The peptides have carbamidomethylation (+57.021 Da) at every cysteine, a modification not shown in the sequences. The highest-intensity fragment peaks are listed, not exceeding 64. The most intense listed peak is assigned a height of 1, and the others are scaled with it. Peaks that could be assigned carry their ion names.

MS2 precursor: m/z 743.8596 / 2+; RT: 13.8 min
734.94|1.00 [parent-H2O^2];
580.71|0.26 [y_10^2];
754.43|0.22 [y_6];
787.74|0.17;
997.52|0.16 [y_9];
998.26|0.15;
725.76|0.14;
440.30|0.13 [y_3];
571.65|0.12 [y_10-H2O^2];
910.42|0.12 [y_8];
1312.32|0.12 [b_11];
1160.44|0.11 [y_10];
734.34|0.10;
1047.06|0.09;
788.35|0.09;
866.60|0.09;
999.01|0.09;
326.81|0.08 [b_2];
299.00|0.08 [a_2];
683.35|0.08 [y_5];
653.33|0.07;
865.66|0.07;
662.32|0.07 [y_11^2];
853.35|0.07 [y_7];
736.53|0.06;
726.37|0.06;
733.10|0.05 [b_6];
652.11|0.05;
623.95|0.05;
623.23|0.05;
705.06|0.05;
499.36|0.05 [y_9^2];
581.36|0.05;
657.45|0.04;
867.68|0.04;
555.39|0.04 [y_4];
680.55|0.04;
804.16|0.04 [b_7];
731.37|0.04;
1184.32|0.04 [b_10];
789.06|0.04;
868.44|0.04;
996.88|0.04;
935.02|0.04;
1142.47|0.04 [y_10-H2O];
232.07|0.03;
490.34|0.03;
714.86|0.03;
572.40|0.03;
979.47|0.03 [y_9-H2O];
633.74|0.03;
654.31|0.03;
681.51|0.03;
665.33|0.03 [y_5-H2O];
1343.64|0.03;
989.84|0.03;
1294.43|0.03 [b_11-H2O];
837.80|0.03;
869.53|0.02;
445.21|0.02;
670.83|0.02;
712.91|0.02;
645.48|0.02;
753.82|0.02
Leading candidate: YYYSGVAQDHKR
Confidence: 99%
Theoretical neutral mass: 1485.7001 Da
Mass error: +3.1 ppm
Bonds covered: 11 of 11
Protein match: Phosphoribosylamine--glycine ligase (purD, A0A2T5IIJ8)
Protein positions: 205-216
Organism: Trichococcus patagoniensis
Observed mass: 1485.705 Da

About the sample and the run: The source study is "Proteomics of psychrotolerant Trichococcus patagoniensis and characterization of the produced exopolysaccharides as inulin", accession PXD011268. The sample was obtained from Trichococcus patagoniensis. Cells lysed by French press; 40 µg protein run briefly on SDS gel, Coomassie stained, reduced and carbamidomethylated, cut into 4 slices, in-gel trypsin digestion; nanoLC–LTQ-Orbitrap XL MS/MS. The protein sample was treated with trypsin for digestion. Fragmentation technique: CID. The fragment scans are low resolution (about ±0.5 m/z).